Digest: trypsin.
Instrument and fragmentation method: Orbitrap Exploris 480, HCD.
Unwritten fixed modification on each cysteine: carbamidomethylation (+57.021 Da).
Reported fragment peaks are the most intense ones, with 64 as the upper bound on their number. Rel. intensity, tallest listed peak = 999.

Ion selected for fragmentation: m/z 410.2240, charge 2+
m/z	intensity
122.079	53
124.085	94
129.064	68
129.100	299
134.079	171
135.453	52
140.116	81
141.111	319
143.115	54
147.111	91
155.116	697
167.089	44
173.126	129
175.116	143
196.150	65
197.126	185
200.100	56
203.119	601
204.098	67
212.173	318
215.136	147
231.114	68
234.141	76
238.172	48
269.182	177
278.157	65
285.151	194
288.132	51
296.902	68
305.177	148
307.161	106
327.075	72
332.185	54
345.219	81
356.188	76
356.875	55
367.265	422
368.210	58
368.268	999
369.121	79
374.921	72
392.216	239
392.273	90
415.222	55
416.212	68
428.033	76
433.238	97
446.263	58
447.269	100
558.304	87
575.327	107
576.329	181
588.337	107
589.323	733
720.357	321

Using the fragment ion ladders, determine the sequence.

Precursor m/z = 410.2240, charge = 2+, neutral mass = 818.433 Da.

The y-ion series, read from the C-terminus, with a start of 19.018 (water plus a proton):
y1 147.111: +128.093 = K
y2 234.141: +87.030 = S
y3 305.177: +71.036 = A
y4 433.238: +128.061 = Q
y? 589.323: +156.085 = a gap that could be R, or G + V
y? 720.357: +131.034 = M
Difference between MH+ and the last y ion: 99.08 = V

For the b series, read from the N-terminus and start from a proton (1.007):
b2 231.114: +230.107 = a gap that could be E + T, or M + V
b3 288.132: +57.018 = G

Between the cleavages of b 288.132 and y 433.238, by the precursor mass: 99.08 = V

Answer: the peptide is VMGVQASK, with calculated mass 818.432 Da.

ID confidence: firm
Annotation: 129.100 y1-H2O, 147.111 y1, 203.119 a2, 231.114 b2, 234.141 y2, 285.151 internal GVQ, 288.132 b3, 305.177 y3, 356.188 internal GVQA, 415.222 y4-H2O, 416.212 y4-NH3, 433.238 y4, 589.323 y6, 720.357 y7